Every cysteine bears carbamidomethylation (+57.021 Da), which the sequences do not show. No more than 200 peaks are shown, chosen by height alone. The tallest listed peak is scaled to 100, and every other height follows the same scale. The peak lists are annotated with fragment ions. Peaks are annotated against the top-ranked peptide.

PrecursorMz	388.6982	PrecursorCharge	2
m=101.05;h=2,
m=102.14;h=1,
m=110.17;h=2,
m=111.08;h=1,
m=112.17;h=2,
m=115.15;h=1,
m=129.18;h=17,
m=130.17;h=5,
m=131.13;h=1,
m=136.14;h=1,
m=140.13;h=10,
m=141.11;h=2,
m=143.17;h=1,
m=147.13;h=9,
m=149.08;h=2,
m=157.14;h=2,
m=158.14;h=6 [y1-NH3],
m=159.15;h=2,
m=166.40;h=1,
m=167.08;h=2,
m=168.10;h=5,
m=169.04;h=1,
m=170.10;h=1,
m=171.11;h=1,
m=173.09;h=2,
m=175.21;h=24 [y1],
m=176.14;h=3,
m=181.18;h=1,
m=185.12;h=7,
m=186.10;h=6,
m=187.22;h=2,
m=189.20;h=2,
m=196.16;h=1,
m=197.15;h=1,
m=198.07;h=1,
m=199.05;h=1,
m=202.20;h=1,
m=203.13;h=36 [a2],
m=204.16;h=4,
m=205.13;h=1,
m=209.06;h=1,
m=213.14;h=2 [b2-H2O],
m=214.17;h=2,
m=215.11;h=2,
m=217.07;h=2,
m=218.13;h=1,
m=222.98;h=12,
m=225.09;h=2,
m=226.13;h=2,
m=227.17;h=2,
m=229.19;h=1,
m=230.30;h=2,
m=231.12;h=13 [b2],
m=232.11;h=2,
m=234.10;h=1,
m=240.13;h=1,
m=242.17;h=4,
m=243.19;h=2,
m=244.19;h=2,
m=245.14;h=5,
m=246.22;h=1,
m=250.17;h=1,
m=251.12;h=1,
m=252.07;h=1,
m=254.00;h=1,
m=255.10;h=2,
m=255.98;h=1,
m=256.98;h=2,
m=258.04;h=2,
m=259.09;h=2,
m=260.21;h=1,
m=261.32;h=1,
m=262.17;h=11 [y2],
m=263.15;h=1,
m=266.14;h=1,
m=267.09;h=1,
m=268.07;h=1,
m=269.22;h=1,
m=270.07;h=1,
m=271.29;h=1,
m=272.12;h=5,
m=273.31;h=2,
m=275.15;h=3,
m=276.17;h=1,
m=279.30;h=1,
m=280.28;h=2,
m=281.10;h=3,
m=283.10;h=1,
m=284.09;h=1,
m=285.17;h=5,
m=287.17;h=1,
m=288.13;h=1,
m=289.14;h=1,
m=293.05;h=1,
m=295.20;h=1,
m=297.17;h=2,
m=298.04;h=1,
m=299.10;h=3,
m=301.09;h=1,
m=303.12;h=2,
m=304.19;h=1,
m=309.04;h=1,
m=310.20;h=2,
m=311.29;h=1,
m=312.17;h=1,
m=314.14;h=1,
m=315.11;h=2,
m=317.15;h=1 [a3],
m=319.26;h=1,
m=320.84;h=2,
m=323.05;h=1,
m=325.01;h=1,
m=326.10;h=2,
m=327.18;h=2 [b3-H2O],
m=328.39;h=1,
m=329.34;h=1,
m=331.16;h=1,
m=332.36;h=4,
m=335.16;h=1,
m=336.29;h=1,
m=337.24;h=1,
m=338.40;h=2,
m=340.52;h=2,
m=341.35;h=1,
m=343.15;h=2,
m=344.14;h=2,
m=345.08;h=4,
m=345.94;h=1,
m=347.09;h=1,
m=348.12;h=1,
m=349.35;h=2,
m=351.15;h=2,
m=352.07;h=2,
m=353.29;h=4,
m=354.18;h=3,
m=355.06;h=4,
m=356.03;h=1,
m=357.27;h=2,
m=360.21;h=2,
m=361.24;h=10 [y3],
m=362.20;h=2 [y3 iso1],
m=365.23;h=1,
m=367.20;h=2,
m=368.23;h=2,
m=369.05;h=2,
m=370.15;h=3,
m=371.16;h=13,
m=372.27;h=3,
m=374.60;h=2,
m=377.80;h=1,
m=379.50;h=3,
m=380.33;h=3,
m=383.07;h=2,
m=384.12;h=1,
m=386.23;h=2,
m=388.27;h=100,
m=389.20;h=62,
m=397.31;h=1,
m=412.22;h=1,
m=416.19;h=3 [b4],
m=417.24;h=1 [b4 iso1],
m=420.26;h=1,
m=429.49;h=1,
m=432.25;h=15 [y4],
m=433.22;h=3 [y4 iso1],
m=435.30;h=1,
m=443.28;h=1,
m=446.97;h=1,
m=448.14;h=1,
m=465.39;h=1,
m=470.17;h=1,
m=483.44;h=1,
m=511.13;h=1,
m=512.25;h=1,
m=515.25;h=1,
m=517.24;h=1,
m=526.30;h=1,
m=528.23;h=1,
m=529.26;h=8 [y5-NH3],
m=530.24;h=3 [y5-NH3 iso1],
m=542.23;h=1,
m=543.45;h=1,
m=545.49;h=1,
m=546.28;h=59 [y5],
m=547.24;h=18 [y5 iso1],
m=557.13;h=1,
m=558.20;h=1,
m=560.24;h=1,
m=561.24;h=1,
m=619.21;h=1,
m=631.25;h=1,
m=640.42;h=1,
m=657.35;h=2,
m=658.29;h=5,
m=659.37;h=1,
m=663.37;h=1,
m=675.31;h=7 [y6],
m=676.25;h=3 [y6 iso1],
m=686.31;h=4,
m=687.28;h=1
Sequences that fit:
1. TENAVSR, confident
Modifications: none
Chemical formula: C30H53N11O13
Matched intensity: 30%
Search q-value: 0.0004
Protein match: Isoleucine--tRNA ligase, cytoplasmic (Iars1, Q8BU30)
Position in protein: 818-824
Species: Mus musculus
Observed mass: 775.382 Da

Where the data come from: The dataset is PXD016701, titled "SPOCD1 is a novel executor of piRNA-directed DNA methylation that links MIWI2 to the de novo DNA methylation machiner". Origin (species): Mus musculus. The digest was prepared with trypsin. Instrument used: Orbitrap Fusion Lumos. Fragmentation used: HCD. Fragments were measured at unit resolution, so match them within 0.5 m/z.